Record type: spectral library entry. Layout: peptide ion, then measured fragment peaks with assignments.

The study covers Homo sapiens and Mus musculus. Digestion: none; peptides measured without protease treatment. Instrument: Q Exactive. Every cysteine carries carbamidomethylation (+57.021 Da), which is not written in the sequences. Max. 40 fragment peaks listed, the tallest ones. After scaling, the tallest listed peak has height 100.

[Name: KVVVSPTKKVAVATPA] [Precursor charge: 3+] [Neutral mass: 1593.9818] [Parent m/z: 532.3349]
110.072 → 4
120.081 → 4
129.102 → 39
167.055 → 4
171.112 → 4 "internal VA"
171.149 → 3 "internal VV-CO"
183.149 → 10
187.107 → 100 "y2"
199.144 → 3 "internal VV"
211.144 → 3 "b2-NH3"
221.083 → 3
225.042 → 6
228.171 → 4 "b2"
239.094 → 16
288.155 → 3 "y3"
295.103 → 3
299.061 → 5
308.000 → 4
326.010 → 8
327.237 → 5 "b3"
398.312 → 2 "a4"
426.307 → 6 "b4"
513.333 → 4 "b5"
878.546 → 2
882.535 → 2
896.552 → 10
965.575 → 2
983.586 → 10
1035.629 → 4
1082.654 → 6 "y11"
1137.729 → 4 "b11"
1181.723 → 5
1236.812 → 5 "b12"
1307.843 → 5 "b13"
1309.828 → 5
1349.796 → 3
1380.875 → 3
1390.869 → 11 "b14-H2O"
1408.886 → 21 "b14"
1576.972 → 5
END
Estimated probability: 0.99